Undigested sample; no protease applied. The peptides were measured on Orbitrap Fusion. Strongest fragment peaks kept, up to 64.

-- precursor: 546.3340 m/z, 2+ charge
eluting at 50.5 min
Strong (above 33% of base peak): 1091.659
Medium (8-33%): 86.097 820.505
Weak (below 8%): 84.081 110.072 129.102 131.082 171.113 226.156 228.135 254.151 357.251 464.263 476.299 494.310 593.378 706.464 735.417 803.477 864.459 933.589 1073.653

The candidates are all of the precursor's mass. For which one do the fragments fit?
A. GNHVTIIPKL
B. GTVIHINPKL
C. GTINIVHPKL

The answer is C, GTINIVHPKL. Matched b and y ions stand at 2 for A, 3 for B and 7 for C.

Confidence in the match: very high, 99%
Explained peaks: 84.081 -> imm K-NH3; 86.097 -> imm L/I; 110.072 -> imm H; 131.082 -> a2; 254.151 -> b3-H2O; 357.251 -> y3; 464.263 -> int(NIVH); 476.299 -> y4-H2O; 494.310 -> y4; 593.378 -> y5; 706.464 -> y6; 735.417 -> b7; 803.477 -> y7-NH3; 820.505 -> y7; 933.589 -> y8; 1091.659 -> prec